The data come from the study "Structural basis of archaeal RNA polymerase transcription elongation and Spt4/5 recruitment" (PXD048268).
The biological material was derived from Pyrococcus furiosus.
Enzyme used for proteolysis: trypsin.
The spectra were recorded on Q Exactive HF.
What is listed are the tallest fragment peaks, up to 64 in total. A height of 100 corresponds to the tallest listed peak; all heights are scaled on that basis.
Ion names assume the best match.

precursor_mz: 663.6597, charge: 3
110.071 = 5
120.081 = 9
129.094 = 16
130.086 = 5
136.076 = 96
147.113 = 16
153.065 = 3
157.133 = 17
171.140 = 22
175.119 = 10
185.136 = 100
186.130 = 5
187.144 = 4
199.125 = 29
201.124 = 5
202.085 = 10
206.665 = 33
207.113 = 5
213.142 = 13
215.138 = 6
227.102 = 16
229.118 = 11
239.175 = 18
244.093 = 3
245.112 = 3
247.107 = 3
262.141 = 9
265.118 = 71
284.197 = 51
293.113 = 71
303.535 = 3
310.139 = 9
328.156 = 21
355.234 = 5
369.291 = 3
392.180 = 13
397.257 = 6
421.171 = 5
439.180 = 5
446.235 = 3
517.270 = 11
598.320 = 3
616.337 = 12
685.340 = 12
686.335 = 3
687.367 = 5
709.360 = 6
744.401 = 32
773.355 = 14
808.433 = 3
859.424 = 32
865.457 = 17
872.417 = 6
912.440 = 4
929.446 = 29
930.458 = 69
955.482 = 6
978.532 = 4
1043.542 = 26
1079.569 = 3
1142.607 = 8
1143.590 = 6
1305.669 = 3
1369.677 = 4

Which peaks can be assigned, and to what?
147.113 [y1 +K], 397.257 [y3 +HL], 773.355 [y6 +NM(ox)D], 872.417 [y7 +V], 929.446 [y8 +G], 1143.590 [y10 +TI], 1369.677 [y12 +PE], 685.340 [y12^2], 293.113 [b2 +YE], 392.180 [b3 +V], 130.086 [y1-NH3], 709.360 [y6-CH4SO], 808.433 [y7-CH4SO], 978.532 [y9-CH4SO], 1305.669 [y12-CH4SO], 265.118 [a2], 110.071 [imm H], 136.076 [imm Y]

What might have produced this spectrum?
YEVVEPETIGVNM(ox)DHLK 99%

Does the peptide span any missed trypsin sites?
No site was missed.